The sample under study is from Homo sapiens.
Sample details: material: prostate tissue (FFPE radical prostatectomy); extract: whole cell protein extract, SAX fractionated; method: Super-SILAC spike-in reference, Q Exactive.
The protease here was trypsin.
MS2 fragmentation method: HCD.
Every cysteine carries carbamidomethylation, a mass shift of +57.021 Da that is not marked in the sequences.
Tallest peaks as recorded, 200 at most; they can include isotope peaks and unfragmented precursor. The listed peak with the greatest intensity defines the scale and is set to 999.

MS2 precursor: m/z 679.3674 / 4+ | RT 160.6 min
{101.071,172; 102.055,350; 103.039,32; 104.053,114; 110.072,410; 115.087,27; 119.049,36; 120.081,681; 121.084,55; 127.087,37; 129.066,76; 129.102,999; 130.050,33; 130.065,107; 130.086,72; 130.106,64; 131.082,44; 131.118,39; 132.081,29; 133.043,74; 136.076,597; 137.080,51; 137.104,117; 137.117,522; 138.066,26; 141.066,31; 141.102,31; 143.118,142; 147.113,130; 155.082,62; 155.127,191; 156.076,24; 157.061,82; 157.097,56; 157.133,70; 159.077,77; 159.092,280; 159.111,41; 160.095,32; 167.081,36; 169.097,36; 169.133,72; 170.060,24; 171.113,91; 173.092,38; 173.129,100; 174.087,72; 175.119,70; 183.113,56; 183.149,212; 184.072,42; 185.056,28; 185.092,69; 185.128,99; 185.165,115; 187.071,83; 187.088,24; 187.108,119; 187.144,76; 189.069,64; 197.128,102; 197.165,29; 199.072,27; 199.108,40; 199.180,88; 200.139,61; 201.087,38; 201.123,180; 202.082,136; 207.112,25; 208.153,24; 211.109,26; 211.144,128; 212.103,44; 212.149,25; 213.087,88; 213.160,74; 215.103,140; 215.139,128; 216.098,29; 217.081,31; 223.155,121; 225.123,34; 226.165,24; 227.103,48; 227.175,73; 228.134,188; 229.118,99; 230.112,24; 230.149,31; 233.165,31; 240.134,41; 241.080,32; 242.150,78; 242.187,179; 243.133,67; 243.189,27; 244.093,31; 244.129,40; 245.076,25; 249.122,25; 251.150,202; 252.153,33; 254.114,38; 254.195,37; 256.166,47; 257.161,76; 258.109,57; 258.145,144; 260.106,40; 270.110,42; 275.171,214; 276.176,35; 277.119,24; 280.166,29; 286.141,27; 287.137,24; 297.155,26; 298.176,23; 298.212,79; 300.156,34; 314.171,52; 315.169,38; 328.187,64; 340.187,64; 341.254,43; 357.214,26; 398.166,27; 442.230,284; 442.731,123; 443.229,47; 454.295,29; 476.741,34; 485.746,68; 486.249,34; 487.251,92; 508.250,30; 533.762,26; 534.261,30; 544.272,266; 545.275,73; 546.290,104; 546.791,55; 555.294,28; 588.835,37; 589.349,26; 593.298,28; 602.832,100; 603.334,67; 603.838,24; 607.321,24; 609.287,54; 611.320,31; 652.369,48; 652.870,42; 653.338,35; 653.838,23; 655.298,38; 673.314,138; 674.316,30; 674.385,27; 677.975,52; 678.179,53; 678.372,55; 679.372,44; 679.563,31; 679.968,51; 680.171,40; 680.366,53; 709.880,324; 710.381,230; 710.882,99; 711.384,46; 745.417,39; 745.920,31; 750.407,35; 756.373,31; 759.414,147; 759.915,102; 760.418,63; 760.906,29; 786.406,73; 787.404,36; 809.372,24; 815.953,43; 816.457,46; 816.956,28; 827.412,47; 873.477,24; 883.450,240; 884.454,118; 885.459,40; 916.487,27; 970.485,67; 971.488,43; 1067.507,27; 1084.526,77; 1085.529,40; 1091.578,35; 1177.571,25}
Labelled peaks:
y1 +K	147.113
y2 +Q	275.171
y4 +PD	487.251
y4(2+)	244.129
y5 +G	544.272
y6 +E	673.314
y7 +L	786.406
y8 +P	883.450
y8(2+)	442.230
y9 +S	970.485
y9(2+)	485.746
y10 +N	1084.526
b2 +IK	242.187
b3 +V	341.254
b10	1091.578
b10(2+)	546.290
b11(2+) +I	602.832
b12(2+) +V	652.369
b13(2+) +D	709.880
b14(2+) +V	759.414
b15(2+) +L	815.953
b17(2+) +NS	916.487
y1-H2O	129.102
y1-NH3	130.086
y2-H2O	257.161
y2-NH3	258.145
y3-NH3(2+)	187.088
y6-H2O	655.298
y9-H2O(2+)	476.741
y10-NH3	1067.507
y10-H2O(2+)	533.762
b14-H2O(2+)	750.407
int GPD	270.110
int SPL-H2O	280.166
int SPL	298.176
int ADI	300.156
int VDV	314.171
int DIV	328.187
int PLE	340.187
int GPDQ	398.166
int PLEGPD	609.287
immonium Q	101.071
immonium E	102.055
immonium Y	136.076
immonium Y iso1	137.080
b2 iso1	243.189
y2 iso1	276.176
y8(2+) iso1	442.731
y8(2+) iso2	443.229
y9(2+) iso1	486.249
y10-H2O(2+) iso1	534.261
y5 iso1	545.275
b10(2+) iso1	546.791
b11(2+) iso1	603.334
b11(2+) iso2	603.838
b12(2+) iso1	652.870
y6 iso1	674.316
b13(2+) iso1	710.381
b13(2+) iso2	710.882
b13(2+) iso3	711.384
b14(2+) iso1	759.915
b14(2+) iso2	760.418
y7 iso1	787.404
b15(2+) iso1	816.457
b15(2+) iso2	816.956
y8 iso1	884.454
y8 iso2	885.459
y9 iso1	971.488
y10 iso1	1085.529
Peptide candidates:
  IKVTKDGYADIVDVLNSPLEGPDQK - 99%
Monoisotopic mass: 2713.4174 Da
Precursor neutral mass: 2713.440 Da
Order taken from the database: I1-K2, T4-D10, P22-D23